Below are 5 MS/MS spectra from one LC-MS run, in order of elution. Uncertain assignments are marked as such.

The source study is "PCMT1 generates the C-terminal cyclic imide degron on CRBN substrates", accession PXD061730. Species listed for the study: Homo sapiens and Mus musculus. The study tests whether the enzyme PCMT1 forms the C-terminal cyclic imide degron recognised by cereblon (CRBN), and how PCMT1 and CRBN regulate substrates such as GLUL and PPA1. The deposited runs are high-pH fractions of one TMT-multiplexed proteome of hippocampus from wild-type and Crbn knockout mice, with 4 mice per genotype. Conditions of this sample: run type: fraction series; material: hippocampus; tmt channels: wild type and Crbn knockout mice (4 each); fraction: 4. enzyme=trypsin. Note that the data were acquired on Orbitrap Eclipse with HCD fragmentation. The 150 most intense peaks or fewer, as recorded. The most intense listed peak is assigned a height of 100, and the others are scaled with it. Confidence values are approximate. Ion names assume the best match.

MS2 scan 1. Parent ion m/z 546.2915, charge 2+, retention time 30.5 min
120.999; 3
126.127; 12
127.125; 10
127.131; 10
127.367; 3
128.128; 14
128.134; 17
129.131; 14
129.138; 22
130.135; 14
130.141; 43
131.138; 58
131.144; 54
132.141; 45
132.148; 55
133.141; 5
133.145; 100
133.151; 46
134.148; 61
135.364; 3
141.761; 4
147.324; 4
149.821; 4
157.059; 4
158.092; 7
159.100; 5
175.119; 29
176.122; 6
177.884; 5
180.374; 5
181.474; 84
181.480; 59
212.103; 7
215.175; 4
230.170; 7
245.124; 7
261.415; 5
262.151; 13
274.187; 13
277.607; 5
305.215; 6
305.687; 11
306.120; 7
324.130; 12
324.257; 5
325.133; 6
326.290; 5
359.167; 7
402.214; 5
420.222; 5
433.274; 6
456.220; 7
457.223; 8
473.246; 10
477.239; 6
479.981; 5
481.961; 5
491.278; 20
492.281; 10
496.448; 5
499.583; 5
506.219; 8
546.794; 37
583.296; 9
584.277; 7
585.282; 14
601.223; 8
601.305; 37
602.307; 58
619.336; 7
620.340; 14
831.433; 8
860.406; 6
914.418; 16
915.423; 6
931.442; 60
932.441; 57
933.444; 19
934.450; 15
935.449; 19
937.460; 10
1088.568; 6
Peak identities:
ion	m/z
reporter ion	126.13
reporter ion	127.13
reporter ion	127.13
reporter ion	128.13
reporter ion	128.13
reporter ion	129.13
reporter ion	129.14
reporter ion	130.14
reporter ion	130.14
reporter ion	131.14
reporter ion	131.14
reporter ion	132.14
reporter ion	132.15
reporter ion	133.14
reporter ion	133.15
reporter ion	133.15
reporter ion	134.15
y1-17	158.09
y1	175.12
y1 13C	176.12
y2-17	245.12
y2	262.15
intact tag	305.22
y3-17	359.17
y4-17	456.22
y4	473.25
b2	491.28
b2 13C	492.28
y5-18	583.30
y5-17	584.28
y5	601.31
b3-17	602.31
b3	619.34
Proposed sequence: (+304.21)-ADQPNSR (30%)

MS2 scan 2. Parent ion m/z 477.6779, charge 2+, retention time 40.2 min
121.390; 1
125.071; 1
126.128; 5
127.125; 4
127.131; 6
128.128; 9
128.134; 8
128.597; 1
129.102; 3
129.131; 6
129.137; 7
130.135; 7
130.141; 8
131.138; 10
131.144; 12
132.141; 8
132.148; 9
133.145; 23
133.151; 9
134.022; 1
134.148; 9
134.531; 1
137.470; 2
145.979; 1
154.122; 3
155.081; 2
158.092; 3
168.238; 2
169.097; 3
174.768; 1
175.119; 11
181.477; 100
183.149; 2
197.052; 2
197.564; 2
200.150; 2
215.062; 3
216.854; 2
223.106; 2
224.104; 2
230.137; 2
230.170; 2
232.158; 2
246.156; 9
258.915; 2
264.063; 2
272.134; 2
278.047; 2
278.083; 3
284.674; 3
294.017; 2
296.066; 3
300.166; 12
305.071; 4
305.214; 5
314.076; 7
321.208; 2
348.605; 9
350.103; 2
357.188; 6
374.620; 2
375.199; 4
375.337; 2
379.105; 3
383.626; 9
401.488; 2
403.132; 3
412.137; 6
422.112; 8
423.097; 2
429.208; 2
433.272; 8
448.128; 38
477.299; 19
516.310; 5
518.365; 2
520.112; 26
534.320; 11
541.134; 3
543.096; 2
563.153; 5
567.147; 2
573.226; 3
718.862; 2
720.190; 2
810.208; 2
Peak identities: no assignments
Proposed sequence: unidentified

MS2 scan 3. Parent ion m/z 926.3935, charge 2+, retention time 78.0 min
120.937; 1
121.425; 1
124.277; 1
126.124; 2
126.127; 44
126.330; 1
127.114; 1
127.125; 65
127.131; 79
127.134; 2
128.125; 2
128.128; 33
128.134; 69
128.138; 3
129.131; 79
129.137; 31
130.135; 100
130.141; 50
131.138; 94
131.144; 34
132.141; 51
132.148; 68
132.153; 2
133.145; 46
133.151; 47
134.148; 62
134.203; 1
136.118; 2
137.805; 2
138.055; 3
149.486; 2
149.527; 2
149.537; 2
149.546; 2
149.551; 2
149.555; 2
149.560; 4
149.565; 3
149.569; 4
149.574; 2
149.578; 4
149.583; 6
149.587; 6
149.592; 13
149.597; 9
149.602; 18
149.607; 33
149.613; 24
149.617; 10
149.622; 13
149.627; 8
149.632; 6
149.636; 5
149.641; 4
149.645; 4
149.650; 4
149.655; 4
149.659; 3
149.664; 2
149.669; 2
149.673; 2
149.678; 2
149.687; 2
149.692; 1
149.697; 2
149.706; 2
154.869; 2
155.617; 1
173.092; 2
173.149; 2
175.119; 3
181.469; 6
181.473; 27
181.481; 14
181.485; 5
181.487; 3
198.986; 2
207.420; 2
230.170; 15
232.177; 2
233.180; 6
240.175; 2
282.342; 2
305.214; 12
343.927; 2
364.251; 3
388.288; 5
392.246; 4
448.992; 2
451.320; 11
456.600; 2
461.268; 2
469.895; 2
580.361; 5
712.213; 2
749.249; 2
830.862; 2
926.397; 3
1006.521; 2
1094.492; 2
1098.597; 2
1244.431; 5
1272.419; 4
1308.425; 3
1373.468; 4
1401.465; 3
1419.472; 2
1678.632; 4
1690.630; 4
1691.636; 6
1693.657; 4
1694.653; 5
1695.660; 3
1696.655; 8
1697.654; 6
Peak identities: no assignments
Proposed sequence: unknown

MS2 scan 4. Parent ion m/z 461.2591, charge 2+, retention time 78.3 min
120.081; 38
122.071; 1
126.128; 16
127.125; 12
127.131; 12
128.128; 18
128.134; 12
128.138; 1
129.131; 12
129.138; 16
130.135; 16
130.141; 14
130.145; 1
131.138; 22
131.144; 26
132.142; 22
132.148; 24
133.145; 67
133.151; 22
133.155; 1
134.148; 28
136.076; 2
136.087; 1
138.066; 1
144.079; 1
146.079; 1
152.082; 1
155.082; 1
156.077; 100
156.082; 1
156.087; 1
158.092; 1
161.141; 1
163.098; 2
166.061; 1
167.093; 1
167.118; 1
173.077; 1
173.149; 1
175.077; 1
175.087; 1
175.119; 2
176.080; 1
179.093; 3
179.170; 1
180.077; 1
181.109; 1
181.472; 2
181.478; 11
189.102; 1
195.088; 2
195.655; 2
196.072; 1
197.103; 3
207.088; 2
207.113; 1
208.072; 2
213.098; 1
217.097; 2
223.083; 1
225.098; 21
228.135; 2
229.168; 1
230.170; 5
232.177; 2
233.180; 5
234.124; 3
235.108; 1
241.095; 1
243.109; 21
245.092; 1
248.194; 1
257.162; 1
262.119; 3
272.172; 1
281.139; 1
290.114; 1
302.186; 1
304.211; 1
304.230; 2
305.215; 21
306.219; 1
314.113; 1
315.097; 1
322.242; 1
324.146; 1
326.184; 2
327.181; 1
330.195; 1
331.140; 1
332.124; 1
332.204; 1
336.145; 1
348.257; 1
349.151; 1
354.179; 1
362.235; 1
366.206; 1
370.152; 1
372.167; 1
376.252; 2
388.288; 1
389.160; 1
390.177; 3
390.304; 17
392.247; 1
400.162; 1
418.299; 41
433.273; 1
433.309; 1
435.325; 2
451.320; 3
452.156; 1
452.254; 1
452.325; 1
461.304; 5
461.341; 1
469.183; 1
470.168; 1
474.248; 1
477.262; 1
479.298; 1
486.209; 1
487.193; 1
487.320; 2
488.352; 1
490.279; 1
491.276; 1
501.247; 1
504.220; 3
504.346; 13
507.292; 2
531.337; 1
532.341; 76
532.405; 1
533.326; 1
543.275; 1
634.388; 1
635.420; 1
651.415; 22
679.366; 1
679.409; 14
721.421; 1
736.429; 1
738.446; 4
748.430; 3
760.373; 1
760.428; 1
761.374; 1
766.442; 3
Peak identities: no assignments
Proposed sequence: no peptide assigned

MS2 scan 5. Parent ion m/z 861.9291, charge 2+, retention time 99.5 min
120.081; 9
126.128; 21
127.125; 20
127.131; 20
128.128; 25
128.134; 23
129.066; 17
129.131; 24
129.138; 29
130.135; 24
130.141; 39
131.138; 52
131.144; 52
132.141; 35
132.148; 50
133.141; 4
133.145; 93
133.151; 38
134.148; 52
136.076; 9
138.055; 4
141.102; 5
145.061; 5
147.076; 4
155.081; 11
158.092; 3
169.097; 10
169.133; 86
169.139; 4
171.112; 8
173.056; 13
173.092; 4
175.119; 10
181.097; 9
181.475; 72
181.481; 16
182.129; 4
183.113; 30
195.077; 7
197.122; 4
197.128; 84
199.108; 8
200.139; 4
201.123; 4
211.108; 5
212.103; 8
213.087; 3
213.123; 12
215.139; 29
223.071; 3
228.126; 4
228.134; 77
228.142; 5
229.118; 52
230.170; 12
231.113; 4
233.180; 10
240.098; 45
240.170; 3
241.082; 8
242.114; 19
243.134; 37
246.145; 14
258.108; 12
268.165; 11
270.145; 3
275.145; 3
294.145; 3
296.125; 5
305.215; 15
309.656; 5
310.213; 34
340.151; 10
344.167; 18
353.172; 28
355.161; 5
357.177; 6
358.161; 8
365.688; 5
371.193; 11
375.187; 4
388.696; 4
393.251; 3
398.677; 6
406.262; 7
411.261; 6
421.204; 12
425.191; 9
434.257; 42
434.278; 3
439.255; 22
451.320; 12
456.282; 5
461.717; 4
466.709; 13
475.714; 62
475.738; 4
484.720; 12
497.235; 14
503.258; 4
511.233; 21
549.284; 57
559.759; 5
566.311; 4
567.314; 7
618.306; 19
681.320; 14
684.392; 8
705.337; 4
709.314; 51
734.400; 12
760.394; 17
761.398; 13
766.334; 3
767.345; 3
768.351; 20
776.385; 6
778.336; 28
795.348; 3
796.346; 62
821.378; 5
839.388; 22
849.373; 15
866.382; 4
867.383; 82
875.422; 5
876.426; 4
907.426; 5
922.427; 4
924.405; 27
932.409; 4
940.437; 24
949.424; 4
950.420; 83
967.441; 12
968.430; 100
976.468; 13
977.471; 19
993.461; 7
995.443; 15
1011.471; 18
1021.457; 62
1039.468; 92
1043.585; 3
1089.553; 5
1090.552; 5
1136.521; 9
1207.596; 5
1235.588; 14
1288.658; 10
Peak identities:
ion	m/z
reporter ion	126.13
reporter ion	127.13
reporter ion	127.13
reporter ion	128.13
reporter ion	128.13
reporter ion	129.13
reporter ion	129.14
reporter ion	130.14
reporter ion	130.14
reporter ion	131.14
reporter ion	131.14
reporter ion	132.14
reporter ion	132.15
reporter ion	133.14
reporter ion	133.15
reporter ion	133.15
reporter ion	134.15
y2-18	228.13
y2-17	229.12
y2	246.15
internal-APV	268.17
internal-TAP	270.15
intact tag	305.22
internal-PVL	310.21
y3-18	357.18
y3-17	358.16
internal-LEQ	371.19
y3	375.19
a1	406.26
b1	434.26
internal-PVLE	439.26
b2	549.28
internal-PVLEQ	567.31
a3	681.32
y6	684.39
b3	709.31
a4	768.35
b4-18	778.34
b4	796.35
a5	839.39
b5-18	849.37
b5	867.38
a6	940.44
b6-18	950.42
b6	968.43
a7	1011.47
b7-18	1021.46
b7	1039.47
b8	1136.52
a9	1207.60
b9	1235.59
Proposed sequence: (+304.21)-EDC(+57.02)SATAPVLEQV (99%)
Modifications: a TMTpro tag on the N-terminus and carbamidomethylation on C3; Precursor mass error: -1.7 ppm; Bonds covered: 11 of 12; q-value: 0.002; Species: Mus musculus; Order not shown by the fragments: Q12-V13